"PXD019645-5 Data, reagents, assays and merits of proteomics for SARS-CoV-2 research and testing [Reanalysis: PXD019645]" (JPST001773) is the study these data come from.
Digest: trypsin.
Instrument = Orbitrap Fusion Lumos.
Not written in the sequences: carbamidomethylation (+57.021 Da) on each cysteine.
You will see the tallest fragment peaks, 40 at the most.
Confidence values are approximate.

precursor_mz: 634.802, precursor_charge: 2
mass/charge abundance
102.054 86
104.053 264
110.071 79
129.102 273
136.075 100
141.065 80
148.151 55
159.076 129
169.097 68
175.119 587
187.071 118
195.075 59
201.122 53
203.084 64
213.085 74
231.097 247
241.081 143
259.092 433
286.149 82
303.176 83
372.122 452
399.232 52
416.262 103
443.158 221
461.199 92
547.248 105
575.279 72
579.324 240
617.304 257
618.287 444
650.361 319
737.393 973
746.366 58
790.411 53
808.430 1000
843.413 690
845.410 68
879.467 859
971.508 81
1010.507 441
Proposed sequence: EEMAASAYLQR [99%]
Modifications: none
Chemical formula: C53H85N15O19S
Calculated mass: 1267.5867 Da
Intensity explained: 72%
Bonds covered: 9 of 10
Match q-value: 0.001
Fragment matches: y1 = 175.12; y2 = 303.18; y3 = 416.26; y4 = 579.32; y5 = 650.36; y6 = 737.39; y7 = 808.43; y8 = 879.47; y9 = 1010.51; b2 = 259.09; y2-NH3 = 286.15; y3-NH3 = 399.23; b2-H2O = 241.08; b3-H2O = 372.12; b4-H2O = 443.16; a1 = 102.05; a2 = 231.10; int AS-H2O = 141.07; int AS = 159.08; int MA = 203.08; Imm-M = 104.05; Imm-Y = 136.08